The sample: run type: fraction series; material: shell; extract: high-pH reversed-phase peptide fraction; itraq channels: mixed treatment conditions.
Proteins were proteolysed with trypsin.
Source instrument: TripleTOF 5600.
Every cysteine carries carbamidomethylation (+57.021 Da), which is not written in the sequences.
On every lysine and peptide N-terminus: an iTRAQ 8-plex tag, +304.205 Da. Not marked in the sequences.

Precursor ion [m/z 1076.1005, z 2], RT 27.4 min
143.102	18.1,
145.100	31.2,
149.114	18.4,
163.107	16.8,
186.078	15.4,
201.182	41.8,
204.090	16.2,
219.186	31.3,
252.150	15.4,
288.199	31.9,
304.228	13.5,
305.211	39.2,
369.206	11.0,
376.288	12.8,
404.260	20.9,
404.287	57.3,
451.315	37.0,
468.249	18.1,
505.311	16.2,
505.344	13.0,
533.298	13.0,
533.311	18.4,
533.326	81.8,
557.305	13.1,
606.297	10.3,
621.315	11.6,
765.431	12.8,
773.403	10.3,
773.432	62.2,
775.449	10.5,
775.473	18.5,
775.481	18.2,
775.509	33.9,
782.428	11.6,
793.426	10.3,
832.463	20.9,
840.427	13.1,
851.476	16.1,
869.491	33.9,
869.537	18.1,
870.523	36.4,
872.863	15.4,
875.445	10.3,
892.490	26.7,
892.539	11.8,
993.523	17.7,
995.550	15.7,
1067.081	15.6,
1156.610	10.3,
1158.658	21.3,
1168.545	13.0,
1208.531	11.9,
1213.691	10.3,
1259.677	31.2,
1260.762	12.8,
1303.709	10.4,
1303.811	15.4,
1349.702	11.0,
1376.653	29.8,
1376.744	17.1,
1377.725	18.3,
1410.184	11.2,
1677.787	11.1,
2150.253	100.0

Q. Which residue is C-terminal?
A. Lysine, i.e. K.

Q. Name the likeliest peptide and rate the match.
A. VEPYVTYGYPNLK [firm, 99%]

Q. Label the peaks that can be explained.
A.
ion	m/z
tag ion	305.211
a1	376.288
b1	404.287
y1	451.315
b2	533.326
y4	775.509
b4	793.426
prec-H2O²⁺	1067.081
b7	1156.610
y7	1158.658
y8	1259.677